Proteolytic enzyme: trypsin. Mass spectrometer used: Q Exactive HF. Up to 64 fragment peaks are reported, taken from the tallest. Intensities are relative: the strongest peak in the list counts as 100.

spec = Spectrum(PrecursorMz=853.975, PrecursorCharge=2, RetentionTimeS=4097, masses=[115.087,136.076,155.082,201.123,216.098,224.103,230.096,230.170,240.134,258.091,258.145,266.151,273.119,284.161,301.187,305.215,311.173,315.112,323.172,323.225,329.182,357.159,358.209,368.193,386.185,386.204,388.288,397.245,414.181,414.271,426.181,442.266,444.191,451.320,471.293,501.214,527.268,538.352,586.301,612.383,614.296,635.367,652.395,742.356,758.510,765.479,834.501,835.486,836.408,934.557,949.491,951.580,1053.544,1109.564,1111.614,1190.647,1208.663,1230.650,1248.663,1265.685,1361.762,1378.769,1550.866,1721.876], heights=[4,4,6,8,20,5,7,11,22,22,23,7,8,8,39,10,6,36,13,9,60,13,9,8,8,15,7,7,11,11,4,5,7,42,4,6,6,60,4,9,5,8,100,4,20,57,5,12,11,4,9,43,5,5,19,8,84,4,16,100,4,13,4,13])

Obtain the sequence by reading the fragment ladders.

Charge 2+ and m/z 853.975 put the neutral mass of the precursor at 1705.935 Da.

y series from the C-terminal end, starting value H2O + H+ (19.018):
y1 451.320: +432.302 = K(+304.21)
y2 538.352: +87.032 = S
y3 652.395: +114.043 = N
y4 765.479: +113.084 = L/I
y6 951.580: +186.101 = a gap (could be S + V, in either order)
y7 1111.614: +160.034 = C(+57.02)
y8 1208.663: +97.049 = P
y9 1265.685: +57.022 = G
y10 1378.769: +113.084 = L/I
What is left from the last y ion to MH+: 328.17 = a gap that this step does not resolve

From a start of one proton (1.007), the b ions read from the N-terminal end:
b2 201.123: +200.116 = a gap (could be L/I + S, or T + V, in either order)
b3 258.145: +57.022 = G
b4 329.182: +71.037 = A
b5 442.266: +113.084 = L/I

Together the steps give [200.116 Da]GALGPC[+57.0215][186.101 Da]LNSK[+304.2071], with each open stretch written as its mass. Read L as L or I.

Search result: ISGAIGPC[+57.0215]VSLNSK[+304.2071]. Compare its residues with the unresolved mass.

- IS: calculated 200.116, observed 200.116
- VS: calculated 186.100, observed 186.101
Whole peptide: calculated 1705.936 Da, measured 1705.935.

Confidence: 99%
Peak annotations:
* 155.08 = int. GP
* 201.12 = b2+
* 216.10 = int. SGA
* 230.10 = int. PC[+57.0215]-CO
* 240.13 = b3-H2O+
* 258.09 = int. PC[+57.0215]
* 258.15 = b3+
* 301.19 = a4+
* 305.22 = whole tag
* 311.17 = b4-H2O+
* 315.11 = int. GPC[+57.0215]
* 329.18 = b4+
* 357.16 = int. PC[+57.0215]V
* 414.18 = int. GPC[+57.0215]V
* 414.27 = a5+
* 442.27 = b5+
* 444.19 = int. PC[+57.0215]VS
* 451.32 = y1+
* 538.35 = y2+
* 635.37 = y3-NH3+
* 652.40 = y3+
* 765.48 = y4+
* 834.50 = y5-H2O+
* 835.49 = y5-NH3+
* 934.56 = y6-NH3+
* 951.58 = y6+
* 1111.61 = y7+
* 1190.65 = y8-H2O+
* 1208.66 = y8+
* 1248.66 = y9-NH3+
* 1265.69 = y9+
* 1378.77 = y10+